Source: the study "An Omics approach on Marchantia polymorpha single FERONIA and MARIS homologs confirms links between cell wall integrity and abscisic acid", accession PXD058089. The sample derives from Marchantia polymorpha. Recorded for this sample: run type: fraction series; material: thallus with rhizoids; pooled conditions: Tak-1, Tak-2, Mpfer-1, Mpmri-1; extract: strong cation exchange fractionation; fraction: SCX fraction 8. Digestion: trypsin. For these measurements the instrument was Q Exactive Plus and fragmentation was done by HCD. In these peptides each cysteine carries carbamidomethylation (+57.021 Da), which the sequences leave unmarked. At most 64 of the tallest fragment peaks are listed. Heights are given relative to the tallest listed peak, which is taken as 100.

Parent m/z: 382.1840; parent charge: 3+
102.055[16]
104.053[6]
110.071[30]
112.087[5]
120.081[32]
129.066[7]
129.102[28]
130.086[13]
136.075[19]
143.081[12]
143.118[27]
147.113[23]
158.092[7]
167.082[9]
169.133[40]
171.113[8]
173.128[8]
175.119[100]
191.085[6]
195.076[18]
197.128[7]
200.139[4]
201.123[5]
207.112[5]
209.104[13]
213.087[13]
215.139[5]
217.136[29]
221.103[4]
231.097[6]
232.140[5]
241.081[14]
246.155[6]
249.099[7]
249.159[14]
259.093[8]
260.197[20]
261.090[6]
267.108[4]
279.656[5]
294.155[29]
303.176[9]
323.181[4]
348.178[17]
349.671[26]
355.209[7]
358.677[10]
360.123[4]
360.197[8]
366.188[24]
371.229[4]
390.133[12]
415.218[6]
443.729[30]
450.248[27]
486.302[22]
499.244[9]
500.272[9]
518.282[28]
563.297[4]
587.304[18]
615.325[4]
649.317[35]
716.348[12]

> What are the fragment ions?
175.119 [y1 +R], 303.176 [y2 +Q], 450.248 [y3 +F], 587.304 [y4 +H], 294.155 [y4^2], 716.348 [y5 +E], 358.677 [y5^2], 415.218 [y6^2 +L], 443.729 [y7^2 +G], 259.093 [b2 +EE], 158.092 [y1-NH3], 349.671 [y5-H2O^2], 499.244 [y8-H2O^2], 241.081 [b2-H2O], 102.055 [a1], 231.097 [a2], 143.118 [internal GL-CO], 171.113 [internal GL], 249.099 [internal EH-H2O], 267.108 [internal EH], 110.071 [H immonium], 112.087 [R-NH3 immonium], 120.081 [F immonium]

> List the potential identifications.
EEGLEHFQR
Probability: 99%
Could also be: none

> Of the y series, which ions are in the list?
y1, y2, y3, y4, y5, y6 and y7.

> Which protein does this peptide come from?
JmjC domain-containing protein (Mp_3g05610, A0AAF6AXR5), residues 620 to 628 (shared; other genes: 1).